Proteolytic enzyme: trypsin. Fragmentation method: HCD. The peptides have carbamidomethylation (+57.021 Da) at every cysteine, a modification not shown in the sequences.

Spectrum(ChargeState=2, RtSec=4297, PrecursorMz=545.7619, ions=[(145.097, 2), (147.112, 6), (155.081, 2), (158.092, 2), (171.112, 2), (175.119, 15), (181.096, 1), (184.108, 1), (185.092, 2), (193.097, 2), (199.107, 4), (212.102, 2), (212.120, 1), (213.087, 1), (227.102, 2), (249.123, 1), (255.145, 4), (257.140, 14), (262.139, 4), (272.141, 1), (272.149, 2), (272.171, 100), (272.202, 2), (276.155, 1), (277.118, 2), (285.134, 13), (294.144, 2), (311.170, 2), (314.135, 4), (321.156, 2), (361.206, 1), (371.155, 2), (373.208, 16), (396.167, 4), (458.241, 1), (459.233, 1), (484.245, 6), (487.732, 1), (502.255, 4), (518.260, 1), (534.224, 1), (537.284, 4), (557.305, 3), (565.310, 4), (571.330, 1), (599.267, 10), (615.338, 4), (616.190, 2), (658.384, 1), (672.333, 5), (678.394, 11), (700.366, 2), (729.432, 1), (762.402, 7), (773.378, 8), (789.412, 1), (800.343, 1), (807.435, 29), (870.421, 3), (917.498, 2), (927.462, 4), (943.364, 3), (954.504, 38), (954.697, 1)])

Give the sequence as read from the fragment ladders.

The precursor is at m/z 545.7619, its charge is 2+, and its neutral mass is 1089.509 Da.

Reading from the C-terminal end, the y series starts at water plus a proton (19.018):
y1 175.119: +156.101 = R
y2 272.171: +97.052 = P
y ion 557.305: +285.134 = perhaps E + R, or V + W (order unknown)
y ion 672.333: +115.028 = D
y ion 773.378: +101.045 = T
y ion 870.421: +97.043 = P
y ion 927.462: +57.041 = G
Beyond the last y ion, up to the whole peptide (MH+): 163.05 = Y

Sequence with mass gaps: YGPTD<gap 285.134>PR.

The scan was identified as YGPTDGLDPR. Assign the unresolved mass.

GLD accounts for the 285.134 gap (calc. 285.132).
Calculated mass 1089.509 Da; observed 1089.509 Da.

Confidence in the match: almost certain
Marked peaks:
y1	175.119
y2	272.171
y5	557.305
y6	672.333
y7	773.378
y8	870.421
y9	927.462
b5	534.224
y1-17	158.092
y2-17	255.145
a2	193.097
internal PTD	314.135
internal GPTD	371.155
internal PTDGL	484.245
internal PTDGLD	599.267
Another precursor seems to contribute: HFELQVYR/2 at m/z 546.29, with b2 285.134, y4 565.310, y5 678.394, y6 807.435, y7 954.504